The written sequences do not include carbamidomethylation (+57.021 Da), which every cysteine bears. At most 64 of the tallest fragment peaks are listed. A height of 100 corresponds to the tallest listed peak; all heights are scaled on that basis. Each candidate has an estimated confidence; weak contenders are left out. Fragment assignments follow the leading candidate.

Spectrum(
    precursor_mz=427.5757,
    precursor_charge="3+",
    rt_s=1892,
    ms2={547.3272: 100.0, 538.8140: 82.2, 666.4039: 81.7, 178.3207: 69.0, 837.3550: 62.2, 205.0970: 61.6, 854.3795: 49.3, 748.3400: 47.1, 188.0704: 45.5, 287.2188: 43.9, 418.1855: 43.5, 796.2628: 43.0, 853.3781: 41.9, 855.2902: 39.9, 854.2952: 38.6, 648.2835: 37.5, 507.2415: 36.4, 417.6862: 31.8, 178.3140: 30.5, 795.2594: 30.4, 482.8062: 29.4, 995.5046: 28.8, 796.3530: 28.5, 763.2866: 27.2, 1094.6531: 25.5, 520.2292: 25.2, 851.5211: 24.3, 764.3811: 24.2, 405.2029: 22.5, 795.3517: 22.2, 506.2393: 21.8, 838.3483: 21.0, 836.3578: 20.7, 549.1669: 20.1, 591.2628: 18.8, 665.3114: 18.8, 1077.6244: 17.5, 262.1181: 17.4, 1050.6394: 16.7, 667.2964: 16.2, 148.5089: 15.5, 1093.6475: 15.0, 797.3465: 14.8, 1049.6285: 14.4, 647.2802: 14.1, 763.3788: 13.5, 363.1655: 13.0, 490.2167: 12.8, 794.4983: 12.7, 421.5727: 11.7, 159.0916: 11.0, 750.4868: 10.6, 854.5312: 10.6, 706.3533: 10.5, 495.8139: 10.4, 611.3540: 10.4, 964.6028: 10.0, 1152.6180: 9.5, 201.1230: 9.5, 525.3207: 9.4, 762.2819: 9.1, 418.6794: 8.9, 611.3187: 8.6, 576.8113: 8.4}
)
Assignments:
y1: 205.0970
z9: 995.5046
b10(2+): 538.8140
c2: 287.2188
c6: 666.4039
c7: 794.4983
c8: 851.5211
c9: 964.6028
c9(2+): 482.8062
c10: 1093.6475
c10(2+): 547.3272
z10+1: 1152.6180
prec-18(3+): 421.5727
imm. W: 159.0916
First choice: IRQPPGKGLEW [0.99]
Precursor error: +1.2 ppm | Intensity explained: 30% | Backbone bonds with an ion: 6 of 10 | Neutral mass: 1279.705 Da

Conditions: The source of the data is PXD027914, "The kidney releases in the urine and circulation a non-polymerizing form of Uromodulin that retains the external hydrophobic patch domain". Taxonomy: Homo sapiens. Conditions of this sample: method: Orbitrap Fusion Lumos, chymotrypsin digest, EThcD. Enzymatic digestion was performed using chymotrypsin. Ions fragmented via EThcD.